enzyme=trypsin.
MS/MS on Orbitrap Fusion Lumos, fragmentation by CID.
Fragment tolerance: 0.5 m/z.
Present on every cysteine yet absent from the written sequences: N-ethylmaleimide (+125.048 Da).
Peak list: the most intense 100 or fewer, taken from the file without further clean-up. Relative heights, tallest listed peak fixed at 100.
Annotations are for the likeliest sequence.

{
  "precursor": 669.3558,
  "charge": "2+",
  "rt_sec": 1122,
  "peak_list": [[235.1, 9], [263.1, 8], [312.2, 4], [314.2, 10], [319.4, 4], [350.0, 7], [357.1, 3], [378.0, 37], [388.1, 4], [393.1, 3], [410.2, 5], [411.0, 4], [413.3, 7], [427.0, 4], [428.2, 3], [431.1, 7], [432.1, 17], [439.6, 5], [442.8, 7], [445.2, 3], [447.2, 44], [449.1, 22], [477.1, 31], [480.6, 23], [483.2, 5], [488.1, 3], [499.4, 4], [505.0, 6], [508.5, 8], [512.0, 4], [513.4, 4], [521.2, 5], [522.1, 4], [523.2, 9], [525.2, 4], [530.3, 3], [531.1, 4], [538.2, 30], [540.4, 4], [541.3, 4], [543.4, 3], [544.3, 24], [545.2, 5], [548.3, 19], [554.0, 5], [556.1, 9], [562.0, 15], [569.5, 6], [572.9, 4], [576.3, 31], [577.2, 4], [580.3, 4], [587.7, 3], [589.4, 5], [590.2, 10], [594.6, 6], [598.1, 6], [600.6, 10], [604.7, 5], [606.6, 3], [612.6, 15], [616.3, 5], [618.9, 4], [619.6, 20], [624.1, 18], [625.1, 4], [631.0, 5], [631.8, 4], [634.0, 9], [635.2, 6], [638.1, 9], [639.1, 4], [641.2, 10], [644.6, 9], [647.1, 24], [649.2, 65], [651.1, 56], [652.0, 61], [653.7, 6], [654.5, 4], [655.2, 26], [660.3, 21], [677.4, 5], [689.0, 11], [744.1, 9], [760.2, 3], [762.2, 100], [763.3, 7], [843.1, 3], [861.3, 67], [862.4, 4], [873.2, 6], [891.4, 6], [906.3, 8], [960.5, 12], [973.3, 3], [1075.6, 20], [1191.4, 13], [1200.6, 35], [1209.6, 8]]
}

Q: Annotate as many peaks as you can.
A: y4 = 447.2, y5 = 562.0, y6 = 649.2, y7 = 762.2, y8 = 861.3, y9 = 960.5, y9++ = 480.6, y10 = 1075.6, y10++ = 538.2, y11++ = 619.6, b2 = 263.1, b3 = 378.0, b4 = 477.1, b5 = 576.3, b6 = 689.0, b8 = 891.4, b11 = 1191.4, y5-H2O = 544.3, b8-H2O = 873.2, a2 = 235.1, a3 = 350.0, a4 = 449.1, a5 = 548.3, precursor-H2O++ = 660.3, b5 M+1 = 577.2, y7 M+1 = 763.3, y8 M+1 = 862.4

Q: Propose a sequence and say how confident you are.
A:
* VYDVVISDGSRK [99%]

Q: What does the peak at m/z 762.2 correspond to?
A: That's y7 at m/z 762.2, in other words the last 7 residues (ISDGSRK), charge 1+.

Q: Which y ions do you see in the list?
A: y4, y5, y6, y7, y8, y9, y10 and y11.